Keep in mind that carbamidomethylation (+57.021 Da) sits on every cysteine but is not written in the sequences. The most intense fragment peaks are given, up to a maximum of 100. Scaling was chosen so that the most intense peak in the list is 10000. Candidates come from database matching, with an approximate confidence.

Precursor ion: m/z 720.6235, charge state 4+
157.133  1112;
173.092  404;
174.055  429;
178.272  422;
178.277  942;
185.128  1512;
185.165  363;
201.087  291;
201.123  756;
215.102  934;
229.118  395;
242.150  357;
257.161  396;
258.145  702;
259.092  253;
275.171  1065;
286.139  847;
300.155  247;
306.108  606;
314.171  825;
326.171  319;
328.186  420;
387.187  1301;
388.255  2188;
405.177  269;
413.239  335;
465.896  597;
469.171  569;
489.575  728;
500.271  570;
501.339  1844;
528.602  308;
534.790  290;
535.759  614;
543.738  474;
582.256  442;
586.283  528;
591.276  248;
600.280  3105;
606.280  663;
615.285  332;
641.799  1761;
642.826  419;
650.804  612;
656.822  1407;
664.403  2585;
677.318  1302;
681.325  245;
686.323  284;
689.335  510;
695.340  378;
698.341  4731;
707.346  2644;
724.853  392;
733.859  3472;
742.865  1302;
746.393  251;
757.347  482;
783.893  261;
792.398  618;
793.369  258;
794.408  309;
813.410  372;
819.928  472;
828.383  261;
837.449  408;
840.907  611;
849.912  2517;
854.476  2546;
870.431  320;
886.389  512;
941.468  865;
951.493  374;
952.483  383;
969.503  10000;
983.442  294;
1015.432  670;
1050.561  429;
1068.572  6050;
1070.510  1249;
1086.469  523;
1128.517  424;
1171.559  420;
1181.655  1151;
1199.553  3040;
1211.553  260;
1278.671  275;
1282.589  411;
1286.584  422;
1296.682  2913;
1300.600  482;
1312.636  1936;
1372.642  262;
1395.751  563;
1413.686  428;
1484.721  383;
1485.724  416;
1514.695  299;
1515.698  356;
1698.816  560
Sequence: IAEVDREGAEELTAVDIVDW(kyn)YLLQK, probability 0.90
Chemical formula: C128H203N31O44
Precursor mass error: +1.7 ppm
Backbone bonds with an ion: 20 of 24
Taxon: Saccharomyces cerevisiae
Precursor neutral mass: 2878.465 Da
Residues whose order the peaks leave open: I1-A2, D5-E7, Q24-K25
Peak labels: {"a2": 157.133, "TA internal": 173.092, "b2": 185.128, "AE internal": 201.087, "EV-CO internal": 201.123, "VD internal": 215.102, "EV internal": 229.118, "LQ internal": 242.150, "y2-H2O": 257.161, "y2-NH3": 258.145, "EE internal": 259.092, "y2": 275.171, "AVD internal": 286.139, "AEV internal": 300.155, "DW(kyn) internal": 306.108, "b3": 314.171, "VDI internal": 328.186, "TAVD internal": 387.187, "y3": 388.255, "VDW(kyn) internal": 405.177, "b4": 413.239, "DW(kyn)Y internal": 469.171, "y4": 501.339, "y8^2": 534.790, "b10^2": 535.759, "DW(kyn)YL internal": 582.256, "b11-H2O^2": 591.276, "b11^2": 600.280, "b12^2": 656.822, "y5": 664.403, "b13-H2O^2": 698.341, "b13^2": 707.346, "b14-H2O^2": 733.859, "b14^2": 742.865, "b15-NH3^2": 783.893, "b15^2": 792.398, "b7": 813.410, "y6-NH3": 837.449, "b16-H2O^2": 840.907, "b16^2": 849.912, "y6": 854.476, "b8": 870.431, "b9": 941.468, "y7-H2O": 951.493, "y7-NH3": 952.483, "y7": 969.503, "y8-H2O": 1050.561, "y8": 1068.572, "b10": 1070.510, "a11": 1171.559, "y9": 1181.655, "b11": 1199.553, "y10-H2O": 1278.671, "y10": 1296.682, "b12": 1312.636, "y11": 1395.751, "b13": 1413.686, "b14": 1484.721, "b14 isotope": 1485.724, "b16": 1698.816}

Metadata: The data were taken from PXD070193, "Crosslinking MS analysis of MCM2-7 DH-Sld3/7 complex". In terms of species, the sample is from Saccharomyces cerevisiae. The proteins underwent trypsin digestion. MS instrument: Orbitrap Fusion Lumos.